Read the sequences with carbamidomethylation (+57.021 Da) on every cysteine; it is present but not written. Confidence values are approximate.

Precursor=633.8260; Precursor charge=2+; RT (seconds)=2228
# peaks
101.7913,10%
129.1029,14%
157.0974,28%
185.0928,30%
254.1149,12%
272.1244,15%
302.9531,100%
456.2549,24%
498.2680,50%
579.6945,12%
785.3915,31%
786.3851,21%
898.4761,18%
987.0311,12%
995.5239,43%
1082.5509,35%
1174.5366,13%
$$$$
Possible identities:
1) SPSPISNQPSPR | 90%
Modified residues: none
Monoisotopic mass: 1265.6364 Da
Precursor mass error: +0.8 ppm
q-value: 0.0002
Protein match: TGF-beta-activated kinase 1 and MAP3K7-binding protein 3 (TAB3, Q8N5C8)
Protein positions: 383-394
Measured neutral mass: 1265.637 Da
Order taken from the database: S1-P2, S6-Q8, P9-R12
Fragment assignments: y4+ at 456.2549 | y7+ at 785.3915 | y8+ at 898.4761 | y9+ at 995.5239 | y9++ at 498.2680 | y10+ at 1082.5509 | b2+ at 185.0928 | b3+ at 272.1244 | b3-H2O+ at 254.1149 | a2+ at 157.0974

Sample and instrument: The origin of the sample is Homo sapiens. Proteolytic enzyme: trypsin. Fragmentation was carried out by HCD, with Q Exactive HF as the instrument.